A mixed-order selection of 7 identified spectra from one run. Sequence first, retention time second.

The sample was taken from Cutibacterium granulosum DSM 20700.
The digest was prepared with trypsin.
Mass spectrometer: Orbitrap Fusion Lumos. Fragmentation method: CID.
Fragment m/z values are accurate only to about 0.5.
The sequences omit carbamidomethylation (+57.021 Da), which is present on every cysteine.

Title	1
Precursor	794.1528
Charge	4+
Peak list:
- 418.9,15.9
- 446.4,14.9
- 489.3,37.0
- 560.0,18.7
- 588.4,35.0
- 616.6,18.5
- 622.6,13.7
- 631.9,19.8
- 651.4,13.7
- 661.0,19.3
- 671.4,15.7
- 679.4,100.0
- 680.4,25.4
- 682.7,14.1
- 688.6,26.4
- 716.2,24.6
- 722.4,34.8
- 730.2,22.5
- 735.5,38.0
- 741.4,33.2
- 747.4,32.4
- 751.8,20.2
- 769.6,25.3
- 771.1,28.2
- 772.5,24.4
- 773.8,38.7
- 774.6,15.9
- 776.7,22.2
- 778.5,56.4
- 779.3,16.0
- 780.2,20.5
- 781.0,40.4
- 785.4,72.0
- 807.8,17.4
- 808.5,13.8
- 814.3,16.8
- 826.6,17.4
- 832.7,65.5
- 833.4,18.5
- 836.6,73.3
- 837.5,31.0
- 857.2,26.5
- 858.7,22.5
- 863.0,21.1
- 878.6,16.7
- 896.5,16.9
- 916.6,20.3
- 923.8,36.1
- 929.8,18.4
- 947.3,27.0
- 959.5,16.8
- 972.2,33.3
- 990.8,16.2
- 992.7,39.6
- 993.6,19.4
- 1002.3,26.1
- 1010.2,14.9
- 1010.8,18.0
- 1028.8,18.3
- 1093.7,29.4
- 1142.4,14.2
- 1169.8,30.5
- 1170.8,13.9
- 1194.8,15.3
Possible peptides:
#1 GIKENHPDVQINLHCHSTTGVTM(+15.99)VTLQK, probability 99%
Ions assigned:
489.3 y4
588.4 y5
735.5 y6
836.6 y7
418.9 y7^2+
992.7 y9
1093.7 y10
1194.8 y11
858.7 y15^2+
972.2 y17^2+
1028.8 y18^2+
1142.4 y20^2+
832.7 y22^3+
679.4 b6
446.4 b8^2+
560.0 b10^2+
616.6 b11^2+
730.2 b13^2+
878.6 b15^2+
947.3 b16^2+
990.8 b17^2+
747.4 b20^3+
1169.8 b21^2+
651.4 a6
680.4 b6 13C
837.5 y7 13C
993.6 y9 13C
Eluted at 33.1 min

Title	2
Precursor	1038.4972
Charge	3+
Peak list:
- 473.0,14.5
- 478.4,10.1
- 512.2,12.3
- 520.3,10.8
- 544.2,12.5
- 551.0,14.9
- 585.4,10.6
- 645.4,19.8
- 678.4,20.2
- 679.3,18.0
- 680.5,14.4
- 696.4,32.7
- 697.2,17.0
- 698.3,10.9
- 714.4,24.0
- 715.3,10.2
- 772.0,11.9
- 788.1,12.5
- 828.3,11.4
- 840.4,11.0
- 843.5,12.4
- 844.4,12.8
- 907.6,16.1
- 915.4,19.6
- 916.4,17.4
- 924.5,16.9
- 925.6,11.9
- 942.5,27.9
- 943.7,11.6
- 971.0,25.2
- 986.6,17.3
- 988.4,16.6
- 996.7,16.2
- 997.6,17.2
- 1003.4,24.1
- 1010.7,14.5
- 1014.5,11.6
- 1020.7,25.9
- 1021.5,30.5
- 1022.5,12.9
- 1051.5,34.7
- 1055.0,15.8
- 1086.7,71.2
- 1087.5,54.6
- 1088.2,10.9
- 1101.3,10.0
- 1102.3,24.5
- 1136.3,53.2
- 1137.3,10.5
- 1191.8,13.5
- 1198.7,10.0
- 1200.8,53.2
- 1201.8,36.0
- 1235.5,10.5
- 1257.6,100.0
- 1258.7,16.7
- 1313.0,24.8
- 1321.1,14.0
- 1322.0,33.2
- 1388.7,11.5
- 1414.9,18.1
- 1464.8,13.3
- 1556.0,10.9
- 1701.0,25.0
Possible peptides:
#1 GETGQQLEVACSQALQAQIDAGNVTMHTR, probability 99%
Ions assigned:
544.2 y4
645.4 y5
915.4 y8
986.6 y9
828.3 y15^2+
971.0 y18^2+
1051.5 y19^2+
1086.7 y20^2+
1136.3 y21^2+
1200.8 y22^2+
1257.6 y23^2+
1321.1 y24^2+
714.4 b7
843.5 b8
942.5 b9
1388.7 b13
1701.0 b16
1235.5 b24^2+
840.4 y7-H2O
696.4 b7-H2O
924.5 b9-H2O
697.2 b7-H2O 13C
715.3 b7 13C
925.6 b9-H2O 13C
Eluted at 58.0 min

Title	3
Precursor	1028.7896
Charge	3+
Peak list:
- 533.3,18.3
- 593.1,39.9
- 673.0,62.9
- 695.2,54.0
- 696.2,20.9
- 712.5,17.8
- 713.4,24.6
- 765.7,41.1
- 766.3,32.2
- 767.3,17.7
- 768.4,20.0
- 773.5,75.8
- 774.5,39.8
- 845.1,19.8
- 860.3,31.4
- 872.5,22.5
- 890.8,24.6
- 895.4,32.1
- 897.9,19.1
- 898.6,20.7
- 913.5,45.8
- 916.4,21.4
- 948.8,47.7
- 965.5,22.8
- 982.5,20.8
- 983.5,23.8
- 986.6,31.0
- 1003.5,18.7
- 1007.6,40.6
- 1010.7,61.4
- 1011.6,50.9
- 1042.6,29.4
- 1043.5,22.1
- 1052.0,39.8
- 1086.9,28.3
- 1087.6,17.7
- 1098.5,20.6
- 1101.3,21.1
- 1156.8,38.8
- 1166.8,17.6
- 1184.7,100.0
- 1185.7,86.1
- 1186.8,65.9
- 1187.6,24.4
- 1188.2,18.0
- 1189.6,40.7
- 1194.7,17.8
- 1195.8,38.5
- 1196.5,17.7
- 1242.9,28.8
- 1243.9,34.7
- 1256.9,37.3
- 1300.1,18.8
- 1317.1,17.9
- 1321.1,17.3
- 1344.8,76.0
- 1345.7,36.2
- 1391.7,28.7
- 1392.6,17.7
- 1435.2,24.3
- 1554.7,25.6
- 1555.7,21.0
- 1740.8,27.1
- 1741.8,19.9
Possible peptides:
#1 TSGQASYSMEFDSYGECPTNVAEEIIAK, probability 99%
Ions assigned:
773.5 y7
872.5 y8
986.6 y9
1087.6 y10
1184.7 y11
593.1 y11^2+
1344.8 y12
673.0 y12^2+
766.3 y14^2+
890.8 y16^2+
948.8 y17^2+
1086.9 y19^2+
1195.8 y21^2+
695.2 b7
913.5 b9
1042.6 b10
1189.6 b11
1391.7 b13
1554.7 b14
1740.8 b16
1156.8 b21^2+
1256.9 b23^2+
1166.8 y11-H2O
895.4 b9-H2O
1321.1 b24^2+ or y23^2+
696.2 b7 13C
774.5 y7 13C
1043.5 b10 13C
1185.7 y11 13C
1345.7 y12 13C
1392.6 b13 13C
1555.7 b14 13C
1741.8 b16 13C
Eluted at 70.1 min

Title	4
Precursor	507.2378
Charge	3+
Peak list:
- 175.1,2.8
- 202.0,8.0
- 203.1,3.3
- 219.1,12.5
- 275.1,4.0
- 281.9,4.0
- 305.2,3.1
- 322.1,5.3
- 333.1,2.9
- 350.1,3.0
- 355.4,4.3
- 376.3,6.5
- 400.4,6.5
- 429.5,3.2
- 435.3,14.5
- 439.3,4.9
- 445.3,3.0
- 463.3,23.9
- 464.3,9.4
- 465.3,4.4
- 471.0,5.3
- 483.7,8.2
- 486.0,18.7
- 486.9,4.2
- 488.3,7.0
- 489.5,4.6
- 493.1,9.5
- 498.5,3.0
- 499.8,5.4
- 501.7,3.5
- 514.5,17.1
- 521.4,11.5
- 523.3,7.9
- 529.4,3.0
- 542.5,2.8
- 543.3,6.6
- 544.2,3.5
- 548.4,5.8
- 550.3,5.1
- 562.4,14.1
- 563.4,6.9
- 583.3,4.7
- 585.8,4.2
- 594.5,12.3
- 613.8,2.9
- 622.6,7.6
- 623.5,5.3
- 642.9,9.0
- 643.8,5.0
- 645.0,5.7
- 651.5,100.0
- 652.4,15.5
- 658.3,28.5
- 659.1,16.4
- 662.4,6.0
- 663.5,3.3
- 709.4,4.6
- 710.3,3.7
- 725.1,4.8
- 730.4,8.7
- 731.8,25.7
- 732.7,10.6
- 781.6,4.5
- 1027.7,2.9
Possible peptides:
#1 AM(+15.99)NCPMHNLIFR, probability 99%
Ions assigned:
175.1 y1
322.1 y2
435.3 y3
548.4 y4
662.4 y5
400.4 y6^2+
1027.7 y8
514.5 y8^2+
594.5 y9^2+
651.5 y10^2+
725.1 y11^2+
483.7 y11^3+
219.1 b2
333.1 b3
493.1 b4
543.3 b9^2+
663.5 y5 13C
Eluted at 38.0 min

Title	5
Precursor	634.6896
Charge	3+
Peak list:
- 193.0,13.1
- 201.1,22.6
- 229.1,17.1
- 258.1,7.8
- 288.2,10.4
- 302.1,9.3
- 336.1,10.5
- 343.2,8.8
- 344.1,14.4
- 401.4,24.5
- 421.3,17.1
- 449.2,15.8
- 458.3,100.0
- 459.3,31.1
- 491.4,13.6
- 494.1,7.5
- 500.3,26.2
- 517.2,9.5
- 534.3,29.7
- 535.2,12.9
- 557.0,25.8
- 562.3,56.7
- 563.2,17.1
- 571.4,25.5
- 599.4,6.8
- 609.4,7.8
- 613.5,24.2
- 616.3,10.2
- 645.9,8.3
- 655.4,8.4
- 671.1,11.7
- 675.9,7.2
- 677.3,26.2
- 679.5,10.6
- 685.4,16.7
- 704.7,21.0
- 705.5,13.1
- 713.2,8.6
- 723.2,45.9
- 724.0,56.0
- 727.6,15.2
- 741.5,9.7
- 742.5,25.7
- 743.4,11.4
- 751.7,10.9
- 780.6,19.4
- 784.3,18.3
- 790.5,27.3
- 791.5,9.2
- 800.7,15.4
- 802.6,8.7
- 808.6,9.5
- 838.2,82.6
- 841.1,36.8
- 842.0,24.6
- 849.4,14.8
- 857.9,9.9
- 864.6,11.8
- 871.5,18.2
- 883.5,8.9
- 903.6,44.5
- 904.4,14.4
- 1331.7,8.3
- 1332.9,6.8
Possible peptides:
#1 GMLFLDLIQEGNLGLIR, probability 99%
Ions assigned:
288.2 y2
401.4 y3
458.3 y4
571.4 y5
685.4 y6
742.5 y7
871.5 y8
500.3 y9^2+
557.0 y10^2+
613.5 y11^2+
671.1 y12^2+
727.6 y13^2+
302.1 b3
449.2 b4
562.3 b5
677.3 b6
790.5 b7
903.6 b8
609.4 b11^2+
1331.7 b12
723.2 b13^2+
751.7 b14^2+
864.6 b16^2+
491.4 y9-H2O^2+
421.3 a4
459.3 y4 13C
563.2 b5 13C
743.4 y7 13C
791.5 b7 13C
904.4 b8 13C
1332.9 b12 13C
Eluted at 80.0 min

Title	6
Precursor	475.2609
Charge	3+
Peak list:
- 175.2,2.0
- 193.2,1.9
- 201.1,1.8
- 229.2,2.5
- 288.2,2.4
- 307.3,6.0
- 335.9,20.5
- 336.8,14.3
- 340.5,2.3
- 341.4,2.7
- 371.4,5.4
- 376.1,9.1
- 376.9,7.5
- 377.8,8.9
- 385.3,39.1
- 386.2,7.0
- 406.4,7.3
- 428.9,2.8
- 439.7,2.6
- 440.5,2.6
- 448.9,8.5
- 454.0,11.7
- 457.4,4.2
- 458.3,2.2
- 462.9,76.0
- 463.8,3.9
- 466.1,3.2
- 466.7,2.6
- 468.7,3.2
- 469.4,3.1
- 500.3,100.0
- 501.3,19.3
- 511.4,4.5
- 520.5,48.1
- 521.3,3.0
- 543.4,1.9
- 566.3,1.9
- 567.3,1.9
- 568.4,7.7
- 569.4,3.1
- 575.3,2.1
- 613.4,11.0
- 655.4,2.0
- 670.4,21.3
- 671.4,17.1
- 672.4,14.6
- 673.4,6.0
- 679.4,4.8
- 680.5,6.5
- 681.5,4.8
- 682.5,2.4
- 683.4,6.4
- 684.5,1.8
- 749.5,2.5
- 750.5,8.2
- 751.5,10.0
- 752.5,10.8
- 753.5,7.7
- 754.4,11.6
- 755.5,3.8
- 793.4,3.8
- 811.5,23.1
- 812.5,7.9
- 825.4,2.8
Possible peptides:
#1 FHLAVDAGLDPIR, probability 99%
Ions assigned:
175.2 y1
288.2 y2
385.3 y3
500.3 y4
613.4 y5
670.4 y6
335.9 y6^2+
371.4 y7^2+
428.9 y8^2+
568.4 b5
683.4 b6
754.4 b7
377.8 b7^2+
811.5 b8
406.4 b8^2+
462.9 b9^2+
520.5 b10^2+
793.4 b8-H2O
454.0 b9-H2O^2+
386.2 y3 13C
501.3 y4 13C
569.4 b5 13C
684.5 b6 13C
755.5 b7 13C
812.5 b8 13C
Eluted at 55.1 min

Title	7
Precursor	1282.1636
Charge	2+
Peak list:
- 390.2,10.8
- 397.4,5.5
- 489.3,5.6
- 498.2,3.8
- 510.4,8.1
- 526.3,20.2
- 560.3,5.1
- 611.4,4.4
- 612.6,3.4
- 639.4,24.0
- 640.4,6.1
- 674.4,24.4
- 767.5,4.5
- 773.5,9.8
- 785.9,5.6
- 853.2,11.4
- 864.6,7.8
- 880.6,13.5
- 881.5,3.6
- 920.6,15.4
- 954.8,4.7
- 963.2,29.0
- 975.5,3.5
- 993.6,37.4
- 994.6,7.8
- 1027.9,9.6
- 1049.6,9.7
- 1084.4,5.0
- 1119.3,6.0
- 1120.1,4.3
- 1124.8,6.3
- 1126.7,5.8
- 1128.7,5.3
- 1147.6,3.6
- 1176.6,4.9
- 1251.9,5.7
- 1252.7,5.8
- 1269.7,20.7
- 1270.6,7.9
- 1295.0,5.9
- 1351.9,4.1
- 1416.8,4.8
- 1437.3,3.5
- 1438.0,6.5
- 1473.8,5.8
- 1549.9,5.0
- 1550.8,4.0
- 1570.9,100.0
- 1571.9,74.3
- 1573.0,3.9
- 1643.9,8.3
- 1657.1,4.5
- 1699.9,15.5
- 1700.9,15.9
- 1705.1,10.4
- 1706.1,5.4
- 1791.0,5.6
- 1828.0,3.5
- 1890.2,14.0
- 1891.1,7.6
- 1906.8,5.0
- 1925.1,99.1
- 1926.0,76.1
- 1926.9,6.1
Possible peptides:
#1 VIIAIEPQEPGFGYEFVNAVTGGR, probability 99%
Ions assigned:
390.2 y4
489.3 y5
560.3 y6
674.4 y7
773.5 y8
920.6 y9
1049.6 y10
1269.7 y12
1416.8 y13
1473.8 y14
1570.9 y15
785.9 y15^2+
1699.9 y16
1828.0 y17
1925.1 y18
963.2 y18^2+
1027.9 y19^2+
397.4 b4
510.4 b5
639.4 b6
864.6 b8
993.6 b9
1147.6 b11
1351.9 b13
1643.9 b15
1791.0 b16
1890.2 b17
1252.7 y12-NH3
975.5 b9-H2O
611.4 a6
640.4 b6 13C
994.6 b9 13C
1270.6 y12 13C
1571.9 y15 13C
1700.9 y16 13C
1891.1 b17 13C
1926.0 y18 13C
Eluted at 76.2 min